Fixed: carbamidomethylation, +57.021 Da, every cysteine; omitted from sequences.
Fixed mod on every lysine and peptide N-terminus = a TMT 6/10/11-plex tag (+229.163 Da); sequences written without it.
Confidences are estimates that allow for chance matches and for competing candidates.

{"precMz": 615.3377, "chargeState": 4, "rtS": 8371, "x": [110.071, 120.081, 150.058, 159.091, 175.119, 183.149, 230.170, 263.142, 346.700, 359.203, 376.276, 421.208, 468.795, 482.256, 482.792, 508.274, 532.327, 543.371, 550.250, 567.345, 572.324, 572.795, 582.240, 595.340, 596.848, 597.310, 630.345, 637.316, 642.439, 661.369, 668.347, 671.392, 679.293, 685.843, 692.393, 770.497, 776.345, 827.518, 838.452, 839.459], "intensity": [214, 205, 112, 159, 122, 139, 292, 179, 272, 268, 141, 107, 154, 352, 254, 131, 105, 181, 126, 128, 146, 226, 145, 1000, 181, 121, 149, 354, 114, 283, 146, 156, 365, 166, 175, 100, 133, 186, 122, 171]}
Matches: {"SLLVQGHVEELWGLATHPSR": "99%"}
Intensity explained: 37%; Order not shown by the fragments: S1-L3, L11-W12, T16-H17, P18-S19
Peaks accounted for: [(110.071, "imm(H)"), (159.091, "imm(W)"), (175.119, "y1"), (230.170, "whole tag"), (359.203, "y3"), (482.792, "b7^2"), (532.327, "b8^2"), (543.371, "b3"), (596.848, "b9^2"), (597.310, "y5"), (642.439, "b4"), (661.369, "b10^2"), (668.347, "y6"), (770.497, "b5"), (827.518, "b6"), (838.452, "y8"), (839.459, "b13^2")]

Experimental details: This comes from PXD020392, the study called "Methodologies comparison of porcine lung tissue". Organism: Sus scrofa domesticus. Recorded for this sample: material: lung tissue; tmt mix: control and hydrogen sulfide inhalation lung samples; fraction: fraction 4. Proteins were digested with trypsin. Precursors were fragmented using HCD; instrument: Orbitrap Fusion Lumos.